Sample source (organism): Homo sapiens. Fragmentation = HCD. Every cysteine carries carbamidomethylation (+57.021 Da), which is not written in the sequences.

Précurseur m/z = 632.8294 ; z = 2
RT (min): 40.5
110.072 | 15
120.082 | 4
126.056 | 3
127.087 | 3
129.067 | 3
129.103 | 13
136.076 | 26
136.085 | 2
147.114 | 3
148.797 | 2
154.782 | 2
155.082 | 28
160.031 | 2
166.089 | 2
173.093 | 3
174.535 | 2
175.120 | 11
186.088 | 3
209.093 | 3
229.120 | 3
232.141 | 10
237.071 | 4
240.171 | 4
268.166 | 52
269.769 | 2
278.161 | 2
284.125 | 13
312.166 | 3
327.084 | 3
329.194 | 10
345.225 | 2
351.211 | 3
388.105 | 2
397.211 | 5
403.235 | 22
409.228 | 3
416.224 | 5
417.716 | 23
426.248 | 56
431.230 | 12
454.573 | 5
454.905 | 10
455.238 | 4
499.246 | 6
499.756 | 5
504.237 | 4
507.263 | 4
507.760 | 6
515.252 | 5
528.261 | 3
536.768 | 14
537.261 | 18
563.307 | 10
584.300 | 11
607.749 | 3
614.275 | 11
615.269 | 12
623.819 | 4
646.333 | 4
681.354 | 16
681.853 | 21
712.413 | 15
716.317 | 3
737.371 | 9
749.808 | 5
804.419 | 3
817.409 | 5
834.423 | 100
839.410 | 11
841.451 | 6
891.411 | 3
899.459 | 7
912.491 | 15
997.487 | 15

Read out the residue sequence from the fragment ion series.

Charge 2+ and m/z 632.8294 put the neutral mass of the precursor at 1263.644 Da.

Start at 19.018 (water plus a proton) and follow the y series from the C-terminus:
y1 175.120: +156.102 = R
y2 232.141: +57.021 = G
y3 329.194: +97.053 = P
y4 426.248: +97.054 = P
y5 563.307: +137.059 = H
y7 737.371: +174.064 = a gap consistent with S + S
y8 834.423: +97.052 = P
y9 997.487: +163.064 = Y
MH+ exceeds the last y ion by 267.16, corresponding to a gap, left open

Starting from a proton (1.007), the b series reads from the N-terminus:
b2 155.082: +154.075 = possibly G + P
b3 268.166: +113.084 = L/I
b4 431.230: +163.064 = Y
b(n) 839.410: +408.180 = a gap, left open

These steps get as far as [gap 154.075]LYP[gap 174.064]HPPGR, leaving the gaps open. Each L may be isoleucine.

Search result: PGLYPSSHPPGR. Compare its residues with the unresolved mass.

The gap of 154.075 is PG, calculated 154.074.
The gap of 174.064 is SS, calculated 174.064.
Total: 1263.636 Da calculated, 1263.644 Da from the precursor.

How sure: confident, 99%
Fragment ions: 110.07: immonium H, 127.09: a2, 136.08: immonium Y, 155.08: b2, 175.12: y1, 232.14: y2, 240.17: a3, 268.17: b3, 312.17: y3-NH3, 329.19: y3, 403.24: a4, 417.72: y8(2+), 426.25: y4, 431.23: b4, 499.25: y9(2+), 536.77: b11-H2O(2+), 563.31: y5, 584.30: y11(2+), 623.82: precursor-H2O(2+), 737.37: y7, 834.42: y8, 839.41: b8, 997.49: y9